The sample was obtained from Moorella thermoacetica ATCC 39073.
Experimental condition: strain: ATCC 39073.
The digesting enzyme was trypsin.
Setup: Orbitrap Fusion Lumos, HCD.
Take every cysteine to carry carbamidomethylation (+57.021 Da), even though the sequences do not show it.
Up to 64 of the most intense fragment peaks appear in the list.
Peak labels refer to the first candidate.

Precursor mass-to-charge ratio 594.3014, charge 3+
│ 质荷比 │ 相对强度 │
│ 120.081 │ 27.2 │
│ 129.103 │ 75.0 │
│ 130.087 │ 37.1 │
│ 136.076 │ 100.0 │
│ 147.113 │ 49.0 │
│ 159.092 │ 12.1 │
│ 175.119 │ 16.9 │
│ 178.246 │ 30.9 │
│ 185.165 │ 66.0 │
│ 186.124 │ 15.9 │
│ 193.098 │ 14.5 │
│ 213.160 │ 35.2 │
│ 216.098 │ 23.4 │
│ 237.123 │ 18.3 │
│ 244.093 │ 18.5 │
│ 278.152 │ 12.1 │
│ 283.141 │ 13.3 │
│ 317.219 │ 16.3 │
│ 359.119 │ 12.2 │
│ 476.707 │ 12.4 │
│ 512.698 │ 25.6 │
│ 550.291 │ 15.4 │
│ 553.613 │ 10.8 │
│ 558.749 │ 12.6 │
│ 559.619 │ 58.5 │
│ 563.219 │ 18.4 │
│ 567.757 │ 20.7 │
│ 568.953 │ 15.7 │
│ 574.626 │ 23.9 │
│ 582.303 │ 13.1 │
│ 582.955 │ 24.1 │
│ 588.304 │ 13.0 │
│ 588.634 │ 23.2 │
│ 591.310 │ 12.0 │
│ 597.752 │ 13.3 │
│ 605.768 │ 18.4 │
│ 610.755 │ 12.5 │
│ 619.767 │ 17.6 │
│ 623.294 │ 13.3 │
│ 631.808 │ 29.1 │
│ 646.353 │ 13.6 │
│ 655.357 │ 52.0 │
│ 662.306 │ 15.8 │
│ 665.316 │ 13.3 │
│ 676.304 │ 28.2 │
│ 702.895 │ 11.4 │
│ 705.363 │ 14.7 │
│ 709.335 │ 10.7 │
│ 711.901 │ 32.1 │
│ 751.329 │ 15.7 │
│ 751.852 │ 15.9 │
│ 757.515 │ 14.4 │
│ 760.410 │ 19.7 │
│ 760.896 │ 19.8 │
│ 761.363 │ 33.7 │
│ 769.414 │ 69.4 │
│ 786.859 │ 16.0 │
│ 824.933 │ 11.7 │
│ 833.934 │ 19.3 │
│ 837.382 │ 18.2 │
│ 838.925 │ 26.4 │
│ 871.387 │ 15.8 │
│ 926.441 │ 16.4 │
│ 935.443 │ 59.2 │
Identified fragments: 147.113 y1 | 317.219 y3 | 757.515 y7 | 655.357 y12 2+ | 711.901 y13 2+ | 769.414 y14 2+ | 833.934 y15 2+ | 244.093 b2 | 359.119 b3 | 129.103 y1-H2O | 130.087 y1-NH3 | 646.353 y12-H2O 2+ | 702.895 y13-H2O 2+ | 760.410 y14-H2O 2+ | 760.896 y14-NH3 2+ | 824.933 y15-H2O 2+ | 216.098 a2 | 588.304 p-H2O 3+ | 588.634 p-NH3 3+
Call: NEDIASLQDTIIIGLK, carrying a calcium ion in place of two protons (+37.947 Da) at an undetermined site
Match confidence: 40%
Competing matches: n/a
Observed mass: 1779.882 Da